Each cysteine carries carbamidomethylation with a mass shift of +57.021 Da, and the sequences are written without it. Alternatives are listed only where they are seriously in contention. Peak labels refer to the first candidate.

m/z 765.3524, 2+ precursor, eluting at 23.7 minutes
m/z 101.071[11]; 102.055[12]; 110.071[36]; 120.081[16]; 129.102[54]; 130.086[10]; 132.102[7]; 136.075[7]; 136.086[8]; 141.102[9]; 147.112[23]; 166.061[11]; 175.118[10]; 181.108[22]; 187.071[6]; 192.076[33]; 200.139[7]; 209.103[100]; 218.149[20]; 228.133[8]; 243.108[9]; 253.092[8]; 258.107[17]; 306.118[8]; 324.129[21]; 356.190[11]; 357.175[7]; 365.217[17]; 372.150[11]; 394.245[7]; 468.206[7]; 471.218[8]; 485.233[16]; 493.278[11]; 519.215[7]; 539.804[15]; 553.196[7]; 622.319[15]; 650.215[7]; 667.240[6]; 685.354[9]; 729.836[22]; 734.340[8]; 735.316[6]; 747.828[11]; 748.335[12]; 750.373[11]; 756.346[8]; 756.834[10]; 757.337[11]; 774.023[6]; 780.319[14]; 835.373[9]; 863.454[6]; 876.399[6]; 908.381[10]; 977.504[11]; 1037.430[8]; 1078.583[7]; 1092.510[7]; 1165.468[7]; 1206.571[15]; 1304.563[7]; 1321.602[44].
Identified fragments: [(209.10, "b2"), (129.10, "y1-H2O"), (1321.60, "y11"), (110.07, "imm H"), (147.11, "y1"), (729.84, "y12(2+)"), (181.11, "a2"), (324.13, "b3"), (218.15, "y2"), (365.22, "y3"), (258.11, "internal-QE"), (485.23, "internal-NLQE"), (120.08, "imm F"), (622.32, "y5"), (1206.57, "y10"), (780.32, "b7"), (102.06, "imm E"), (750.37, "y6"), (757.34, "p-NH3(2+) isotope"), (493.28, "y4"), (356.19, "internal-NLQ"), (977.50, "y8"), (101.07, "imm Q"), (130.09, "y1-NH3"), (756.83, "p-NH3(2+)"), (908.38, "b8"), (253.09, "internal-HD"), (756.35, "p-H2O(2+)"), (228.13, "internal-NL"), (306.12, "b3-H2O"), (471.22, "internal-DNLQ"), (1037.43, "b9"), (553.20, "b5"), (650.22, "b6-NH3"), (1165.47, "b10"), (1304.56, "y11-NH3"), (200.14, "y2-H2O"), (519.22, "b9(2+)"), (667.24, "b6"), (863.45, "y7")]
Top candidate: AHDNDNLQEQFAK - confident, 99%
Formula: C64H96N20O24 | Precursor error: -0.3 ppm | Backbone bonds with an ion: 11 of 12 | Measured neutral mass: 1528.690 Da

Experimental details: The sample analysed here came from Homo sapiens. Recorded for this sample: material: ejaculated spermatozoa. Note that fragmentation was by HCD.